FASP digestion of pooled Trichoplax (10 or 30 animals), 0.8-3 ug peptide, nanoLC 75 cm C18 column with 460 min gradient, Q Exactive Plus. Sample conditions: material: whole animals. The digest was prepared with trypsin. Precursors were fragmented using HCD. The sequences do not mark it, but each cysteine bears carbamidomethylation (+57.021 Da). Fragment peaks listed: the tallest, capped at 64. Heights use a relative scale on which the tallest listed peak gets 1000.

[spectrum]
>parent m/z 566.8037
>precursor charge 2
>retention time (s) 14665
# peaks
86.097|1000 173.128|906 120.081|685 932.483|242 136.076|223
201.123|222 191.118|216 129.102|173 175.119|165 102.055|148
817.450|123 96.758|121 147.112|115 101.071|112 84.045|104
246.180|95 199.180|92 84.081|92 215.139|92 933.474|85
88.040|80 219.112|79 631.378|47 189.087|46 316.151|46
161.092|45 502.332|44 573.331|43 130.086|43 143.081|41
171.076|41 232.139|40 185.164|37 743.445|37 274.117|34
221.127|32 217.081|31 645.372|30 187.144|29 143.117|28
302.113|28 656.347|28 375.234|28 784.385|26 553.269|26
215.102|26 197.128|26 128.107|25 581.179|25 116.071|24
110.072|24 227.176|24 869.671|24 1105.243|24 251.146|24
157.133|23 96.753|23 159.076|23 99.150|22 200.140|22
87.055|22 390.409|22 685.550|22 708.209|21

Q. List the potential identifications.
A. TVDWETLIR - 99%

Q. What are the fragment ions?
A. imm E-H2O at 84.045; imm L/I at 86.097; imm D at 88.040; imm E at 102.055; a2 at 173.128; y1 at 175.119; TL-CO internal at 187.144; TL-H2O internal at 197.128; LI-CO internal at 199.180; b2 at 201.123; VD internal at 215.102; TL internal at 215.139; LI internal at 227.176; DW-CO internal at 274.117; DW internal at 302.113; b3 at 316.151; y4 at 502.332; y5 at 631.378; y6 at 817.450; y7 at 932.483

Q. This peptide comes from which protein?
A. Uncharacterized protein (TRIADDRAFT_51891, B3RL62, Trichoplax adhaerens), residues 139 to 147.